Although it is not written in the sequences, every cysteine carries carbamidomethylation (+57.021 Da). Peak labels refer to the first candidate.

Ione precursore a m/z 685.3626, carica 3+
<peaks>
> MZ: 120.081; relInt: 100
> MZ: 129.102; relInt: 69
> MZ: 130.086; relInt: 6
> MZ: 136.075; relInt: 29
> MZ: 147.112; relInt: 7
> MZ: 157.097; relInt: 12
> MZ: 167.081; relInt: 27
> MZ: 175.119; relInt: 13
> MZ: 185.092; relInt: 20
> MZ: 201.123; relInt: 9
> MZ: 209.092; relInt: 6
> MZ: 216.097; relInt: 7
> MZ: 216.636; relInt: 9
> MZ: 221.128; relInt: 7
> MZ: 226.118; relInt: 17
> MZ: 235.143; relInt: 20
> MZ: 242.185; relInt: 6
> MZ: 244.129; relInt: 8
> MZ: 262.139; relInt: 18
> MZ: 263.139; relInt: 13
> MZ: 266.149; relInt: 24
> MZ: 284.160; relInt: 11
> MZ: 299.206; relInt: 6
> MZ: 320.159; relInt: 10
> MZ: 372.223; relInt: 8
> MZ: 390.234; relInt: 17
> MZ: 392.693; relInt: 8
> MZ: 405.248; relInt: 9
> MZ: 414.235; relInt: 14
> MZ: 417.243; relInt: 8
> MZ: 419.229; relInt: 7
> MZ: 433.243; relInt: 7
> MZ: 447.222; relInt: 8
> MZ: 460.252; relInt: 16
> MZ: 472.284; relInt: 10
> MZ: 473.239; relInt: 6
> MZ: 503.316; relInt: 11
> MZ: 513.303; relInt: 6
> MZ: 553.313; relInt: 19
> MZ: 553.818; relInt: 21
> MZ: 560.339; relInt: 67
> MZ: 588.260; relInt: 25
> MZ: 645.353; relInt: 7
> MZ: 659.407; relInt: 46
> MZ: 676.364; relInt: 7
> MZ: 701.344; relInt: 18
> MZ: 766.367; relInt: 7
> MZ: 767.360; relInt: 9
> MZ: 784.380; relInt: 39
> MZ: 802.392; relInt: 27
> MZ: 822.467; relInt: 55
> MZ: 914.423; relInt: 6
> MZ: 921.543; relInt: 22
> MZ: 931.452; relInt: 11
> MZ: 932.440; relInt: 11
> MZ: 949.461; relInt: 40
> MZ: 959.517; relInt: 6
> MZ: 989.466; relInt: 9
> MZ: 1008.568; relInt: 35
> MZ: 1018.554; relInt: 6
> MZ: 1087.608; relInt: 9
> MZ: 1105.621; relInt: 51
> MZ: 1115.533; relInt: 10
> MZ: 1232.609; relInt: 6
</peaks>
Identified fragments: 147.112 -> y1 +K | 262.139 -> y2 +D | 390.234 -> y3 +K | 503.316 -> y4 +L | 560.339 -> y5 +G | 659.407 -> y6 +V | 822.467 -> y7 +Y | 921.543 -> y8 +V | 1008.568 -> y9 +S | 1105.621 -> y10 +P | 553.313 -> y10++ | 473.239 -> b4 | 588.260 -> b5 +D | 701.344 -> b6 +I | 802.392 -> b7 +T | 949.461 -> b8 +F | 1232.609 -> b11 +PSV | 129.102 -> y1-H2O | 130.086 -> y1-NH3 | 244.129 -> y2-H2O | 372.223 -> y3-H2O | 1087.608 -> y10-H2O | 226.118 -> b2-NH3 | 784.380 -> b7-H2O | 392.693 -> b7-H2O++ | 931.452 -> b8-H2O | 932.440 -> b8-NH3 | 1115.533 -> b10-H2O | 157.097 -> internal-VG | 167.081 -> internal-PS-H2O | 185.092 -> internal-PS | 216.097 -> internal-NT | 235.143 -> internal-VY-CO | 242.185 -> internal-LK | 263.139 -> internal-VY | 266.149 -> internal-PSV-H2O | 284.160 -> internal-PSV | 299.206 -> internal-GLK | 320.159 -> internal-YVG | 414.235 -> internal-GLKD | 419.229 -> internal-VYVG | 433.243 -> internal-YVGL | 447.222 -> internal-PSVY | 120.081 -> F immonium | 136.075 -> Y immonium | 553.818 -> y10++ isotope
Possible sequences:
1. KNTEDITFPSVYVGLKDK 0.99
Modifications: none | Molecular formula: C93H148N22O30 | Calculated monoisotopic mass: 2053.0732 Da | Precursor error: -3.5 ppm | Bonds covered: 14 of 17 | Organism: Homo sapiens | Precursor neutral mass: 2053.066 Da

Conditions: Sample organism: Homo sapiens. These are HCD spectra.